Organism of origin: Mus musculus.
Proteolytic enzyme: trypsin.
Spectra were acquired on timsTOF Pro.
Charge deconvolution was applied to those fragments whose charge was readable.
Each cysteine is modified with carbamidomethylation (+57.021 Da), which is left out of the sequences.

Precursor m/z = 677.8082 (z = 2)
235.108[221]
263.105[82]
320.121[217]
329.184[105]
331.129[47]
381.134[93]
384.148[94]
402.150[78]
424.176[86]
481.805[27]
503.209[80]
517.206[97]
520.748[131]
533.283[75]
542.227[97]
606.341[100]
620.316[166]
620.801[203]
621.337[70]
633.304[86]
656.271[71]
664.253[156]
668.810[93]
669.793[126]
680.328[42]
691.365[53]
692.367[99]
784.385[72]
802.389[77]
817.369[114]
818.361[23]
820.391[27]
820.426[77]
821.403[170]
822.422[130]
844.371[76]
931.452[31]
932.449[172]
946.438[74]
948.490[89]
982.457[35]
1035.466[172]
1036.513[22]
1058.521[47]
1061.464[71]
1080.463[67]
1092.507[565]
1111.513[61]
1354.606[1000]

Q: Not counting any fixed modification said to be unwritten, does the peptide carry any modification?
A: No, none.

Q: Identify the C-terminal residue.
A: That is lysine (K).

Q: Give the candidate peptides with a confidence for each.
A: DFGSQEASKEEK
Posterior probability: 99%

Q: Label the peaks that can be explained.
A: 533.283 is y(4), 620.316 is y(5), 691.365 is y(6), 820.391 is y(7), 1035.466 is y(9), 1092.507 is y(10), 263.105 is b(2), 320.121 is b(3), 664.253 is b(6), 802.389 is y(7)-H2O, 931.452 is y(8)-NH3, 517.206 is b(5)-H2O, 1061.464 is b(10)-H2O, 235.108 is a(2), 668.810 is precursor-H2O²⁺, 1354.606 is precursor

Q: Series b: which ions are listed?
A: b2, b3 and b6.

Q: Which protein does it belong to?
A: von Willebrand factor A domain-containing protein 5A (Vwa5a, Q99KC8), residues 558 to 569.

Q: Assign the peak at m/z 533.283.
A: The signal at m/z 533.283 corresponds to y(4), namely the last 4 residues (KEEK), charge 1+.

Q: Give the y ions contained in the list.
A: y4, y5, y6, y7, y9 and y10.